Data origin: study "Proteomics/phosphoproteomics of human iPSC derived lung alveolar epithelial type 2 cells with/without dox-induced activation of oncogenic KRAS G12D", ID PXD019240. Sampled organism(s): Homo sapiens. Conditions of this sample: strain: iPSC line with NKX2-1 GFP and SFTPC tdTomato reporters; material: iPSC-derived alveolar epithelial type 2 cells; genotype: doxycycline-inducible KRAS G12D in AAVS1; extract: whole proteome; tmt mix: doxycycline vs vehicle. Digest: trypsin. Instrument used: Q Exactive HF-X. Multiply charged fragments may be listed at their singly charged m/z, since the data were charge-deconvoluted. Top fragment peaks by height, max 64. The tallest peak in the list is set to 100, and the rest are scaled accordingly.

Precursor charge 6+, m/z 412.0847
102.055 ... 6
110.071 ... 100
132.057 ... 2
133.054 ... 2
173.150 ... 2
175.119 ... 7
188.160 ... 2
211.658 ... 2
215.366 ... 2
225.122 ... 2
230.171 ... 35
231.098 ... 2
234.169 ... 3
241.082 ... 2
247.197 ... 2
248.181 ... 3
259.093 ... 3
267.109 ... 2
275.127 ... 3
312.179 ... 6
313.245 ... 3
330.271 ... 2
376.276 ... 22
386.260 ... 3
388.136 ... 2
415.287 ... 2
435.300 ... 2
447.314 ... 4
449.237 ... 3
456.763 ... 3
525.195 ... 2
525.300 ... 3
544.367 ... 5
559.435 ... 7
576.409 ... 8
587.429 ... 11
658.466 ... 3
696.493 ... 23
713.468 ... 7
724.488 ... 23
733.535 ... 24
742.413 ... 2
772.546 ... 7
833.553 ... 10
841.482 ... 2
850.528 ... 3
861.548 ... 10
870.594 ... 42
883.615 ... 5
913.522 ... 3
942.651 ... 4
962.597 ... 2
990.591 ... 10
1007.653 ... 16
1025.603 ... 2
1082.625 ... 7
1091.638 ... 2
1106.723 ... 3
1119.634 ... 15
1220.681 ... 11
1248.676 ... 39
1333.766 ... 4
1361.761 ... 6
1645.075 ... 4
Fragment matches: 102.06 (immonium E), 110.07 (immonium H), 230.17 (cleaved tag), 231.10 (int. EE-CO), 241.08 (int. EE-H2O), 259.09 (int. EE), 267.11 (int. HE), 275.13 (int. HH), 376.28 (y_1), 388.14 (int. EEE), 525.20 (int. HEEE), 559.44 (a_1), 587.43 (b_1), 696.49 (a_2), 724.49 (b_2), 733.54 (y_2), 833.55 (a_3), 861.55 (b_3), 870.59 (y_3), 962.60 (a_4), 990.59 (b_4), 1007.65 (y_4), 1091.64 (a_5), 1106.72 (y_5), 1119.63 (b_5), 1220.68 (a_6), 1248.68 (b_6), 1333.77 (a_7), 1361.76 (b_7)
Best hit: [TMT6plex]-K[TMT6plex]HHEEEIVHHK[TMT6plex]K[TMT6plex] - very high
Elemental formula: C100[13C]16H187N27[15N]4O27 | Calculated monoisotopic mass: 2466.4631 Da | Matched intensity: 78% | Protein match: ATPase inhibitor, mitochondrial (ATP5IF1, Q9UII2) | Protein's organism: Homo sapiens | Observed mass: 2466.465 Da